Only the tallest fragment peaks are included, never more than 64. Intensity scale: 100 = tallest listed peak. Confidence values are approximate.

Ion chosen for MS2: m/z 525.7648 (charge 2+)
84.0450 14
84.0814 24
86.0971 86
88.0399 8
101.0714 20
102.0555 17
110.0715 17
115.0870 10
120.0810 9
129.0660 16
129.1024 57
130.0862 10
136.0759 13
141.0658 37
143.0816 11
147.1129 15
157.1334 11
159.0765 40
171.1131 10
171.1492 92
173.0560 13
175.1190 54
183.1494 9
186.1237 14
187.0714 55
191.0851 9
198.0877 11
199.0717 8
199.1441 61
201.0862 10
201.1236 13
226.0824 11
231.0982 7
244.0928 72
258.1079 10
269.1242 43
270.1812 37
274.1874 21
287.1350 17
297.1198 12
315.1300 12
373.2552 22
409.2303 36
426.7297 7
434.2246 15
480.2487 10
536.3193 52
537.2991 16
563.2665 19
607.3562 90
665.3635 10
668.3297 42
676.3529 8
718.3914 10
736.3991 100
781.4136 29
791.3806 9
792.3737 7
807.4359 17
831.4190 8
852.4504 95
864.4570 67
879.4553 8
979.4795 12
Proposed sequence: ADGAEAYVVR - confident, 99%
PTMs: none
Calculated mass: 1049.5142 Da
Precursor error: +0.8 ppm
Cleavages seen: 9 of 9
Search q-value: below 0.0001
Protein match: Porphobilinogen deaminase (hemC, A0ABX6EGM3)
Position in protein: 269-278
Precursor neutral mass: 1049.515 Da
Stretches of unproven order: none
Peaks accounted for: 84.0450 -> Imm-E-H2O, 88.0399 -> Imm-D, 102.0555 -> Imm-E, 136.0759 -> Imm-Y, 159.0765 -> a2, 175.1190 -> y1, 187.0714 -> b2, 226.0824 -> b3-H2O, 244.0928 -> b3, 258.1079 -> int(GAE), 274.1874 -> y2, 287.1350 -> a4, 297.1198 -> b4-H2O, 315.1300 -> b4, 373.2552 -> y3, 536.3193 -> y4, 607.3562 -> y5, 718.3914 -> y6-H2O, 736.3991 -> y6, 807.4359 -> y7, 864.4570 -> y8, 979.4795 -> y9

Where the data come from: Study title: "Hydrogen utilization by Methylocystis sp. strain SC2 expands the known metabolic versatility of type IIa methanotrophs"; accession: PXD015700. Sample from Methylocystis hydrogenophila. Sample conditions: strain: SC2; material: cells. The digestion used trypsin. Note that the instrument was Q Exactive.